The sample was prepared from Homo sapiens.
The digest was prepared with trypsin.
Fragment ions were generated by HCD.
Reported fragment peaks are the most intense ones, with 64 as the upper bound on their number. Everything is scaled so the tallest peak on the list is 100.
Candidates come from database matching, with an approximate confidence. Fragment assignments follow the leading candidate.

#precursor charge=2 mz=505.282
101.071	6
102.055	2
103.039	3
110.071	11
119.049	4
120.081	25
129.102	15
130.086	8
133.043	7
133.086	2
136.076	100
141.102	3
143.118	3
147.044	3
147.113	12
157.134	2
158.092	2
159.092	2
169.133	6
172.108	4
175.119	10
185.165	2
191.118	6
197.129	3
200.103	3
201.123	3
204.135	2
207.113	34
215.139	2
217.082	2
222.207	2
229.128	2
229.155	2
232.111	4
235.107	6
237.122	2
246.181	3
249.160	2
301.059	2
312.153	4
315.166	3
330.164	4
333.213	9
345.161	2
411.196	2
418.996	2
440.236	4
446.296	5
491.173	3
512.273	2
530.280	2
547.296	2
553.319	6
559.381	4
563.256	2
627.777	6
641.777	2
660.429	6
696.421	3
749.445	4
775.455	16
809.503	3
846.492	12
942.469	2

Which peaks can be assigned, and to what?
129.102 (y1-H2O) | 130.086 (y1-NH3) | 136.076 (imm Y) | 147.113 (y1) | 201.123 (internal LS) | 207.113 (a2) | 215.139 (y4-NH3++) | 217.082 (internal N[Deamidated]T) | 229.155 (y2-NH3) | 235.107 (b2) | 246.181 (y2) | 312.153 (internal N[Deamidated]TL-H2O) | 330.164 (internal N[Deamidated]TL) | 333.213 (y3) | 446.296 (y4) | 559.381 (y5) | 660.429 (y6) | 775.455 (y7) | 846.492 (y8)

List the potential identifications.
YAN[Deamidated]TLLSVK, probability 99%

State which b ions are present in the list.
b2.

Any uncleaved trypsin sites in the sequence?
No missed cleavages.

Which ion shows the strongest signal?
m/z 136.076, ion imm Y, the immonium ion of tyrosine.